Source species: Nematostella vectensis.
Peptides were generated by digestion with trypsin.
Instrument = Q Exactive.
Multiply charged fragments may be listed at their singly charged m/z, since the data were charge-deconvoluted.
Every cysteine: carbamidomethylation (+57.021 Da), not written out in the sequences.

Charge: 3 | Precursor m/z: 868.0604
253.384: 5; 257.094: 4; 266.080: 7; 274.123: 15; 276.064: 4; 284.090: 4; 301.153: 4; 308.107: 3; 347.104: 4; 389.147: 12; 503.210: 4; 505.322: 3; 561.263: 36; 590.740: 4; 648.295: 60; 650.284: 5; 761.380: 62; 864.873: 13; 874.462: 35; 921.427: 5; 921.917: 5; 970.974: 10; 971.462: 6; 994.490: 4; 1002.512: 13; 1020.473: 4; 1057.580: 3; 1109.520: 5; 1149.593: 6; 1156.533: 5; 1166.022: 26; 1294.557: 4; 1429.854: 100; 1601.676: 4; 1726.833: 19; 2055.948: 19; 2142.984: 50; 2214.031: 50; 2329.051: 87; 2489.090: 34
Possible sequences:
* ICDASDVDRNFCFQLISPSSDR (firm)
Mods: only the fixed ones
Chemical formula: C108H168N32O39S2
Calculated mass: 2601.1588 Da
Mass error: +0.2 ppm
Bonds covered: 14 of 21
Taxon: Nematostella vectensis
Precursor neutral mass: 2601.159 Da
Order taken from the database: R9-C12, P18-R22
Identified fragments: b2 = 274.123, internal CD = 276.064, internal FC = 308.107, internal CDA = 347.104, b3 = 389.147, y5 = 561.263, y6 = 648.295, y7 = 761.380, b14++ = 864.873, y8 = 874.462, y15++ = 921.427, y16++ = 970.974, y9 = 1002.512, y10 = 1149.593, y20-NH3++ = 1156.533, y14 = 1726.833, y17 = 2055.948, y18 = 2142.984, y19 = 2214.031, y20 = 2329.051, y21 = 2489.090